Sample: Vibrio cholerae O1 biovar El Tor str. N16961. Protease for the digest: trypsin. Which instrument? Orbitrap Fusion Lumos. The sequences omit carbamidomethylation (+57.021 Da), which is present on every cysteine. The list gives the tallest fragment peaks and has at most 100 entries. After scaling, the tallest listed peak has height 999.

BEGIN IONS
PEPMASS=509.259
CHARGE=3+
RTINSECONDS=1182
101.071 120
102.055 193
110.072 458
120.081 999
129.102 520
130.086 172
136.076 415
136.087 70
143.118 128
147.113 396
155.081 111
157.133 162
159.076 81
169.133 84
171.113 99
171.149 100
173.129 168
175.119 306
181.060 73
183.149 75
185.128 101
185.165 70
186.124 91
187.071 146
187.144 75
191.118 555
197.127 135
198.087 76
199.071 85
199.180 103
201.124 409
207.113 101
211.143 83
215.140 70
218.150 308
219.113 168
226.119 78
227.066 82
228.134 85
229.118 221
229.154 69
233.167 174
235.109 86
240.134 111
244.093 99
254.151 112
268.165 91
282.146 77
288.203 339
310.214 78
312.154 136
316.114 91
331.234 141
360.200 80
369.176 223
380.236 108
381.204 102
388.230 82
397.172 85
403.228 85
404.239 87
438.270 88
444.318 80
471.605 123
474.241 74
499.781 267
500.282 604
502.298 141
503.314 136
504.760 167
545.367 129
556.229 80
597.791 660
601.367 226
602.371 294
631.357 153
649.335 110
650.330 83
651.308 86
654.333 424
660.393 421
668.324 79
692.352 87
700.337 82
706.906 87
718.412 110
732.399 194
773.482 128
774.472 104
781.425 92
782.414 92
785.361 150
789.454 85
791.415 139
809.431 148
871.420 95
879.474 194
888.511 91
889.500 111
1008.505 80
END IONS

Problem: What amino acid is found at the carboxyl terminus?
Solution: Arginine (R).

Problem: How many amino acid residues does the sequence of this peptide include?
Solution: Peptide length = 13 residues.

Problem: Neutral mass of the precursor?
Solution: 1524.755 Da, obtained as 3 × (m/z − 1.00728).

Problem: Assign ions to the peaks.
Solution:
mz,ion
175.119,y1
388.230,y3
631.357,y5
732.399,y6
879.474,y7
1008.505,y8
504.760,y8 2+
597.791,y10 2+
654.333,y11 2+
219.113,b2
191.118,a2
316.114,GEE internal
102.055,imm(E)
120.081,imm(F)

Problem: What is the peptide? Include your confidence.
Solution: {"AFIGEEFTKDNVR": "99%"}

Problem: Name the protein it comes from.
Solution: Phosphoglucomutase/phosphomannomutase, putative (VC_0611, Q9KUB2), residues 11 to 23.

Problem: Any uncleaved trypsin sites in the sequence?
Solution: The count is 1, after K9.

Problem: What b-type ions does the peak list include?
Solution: b2.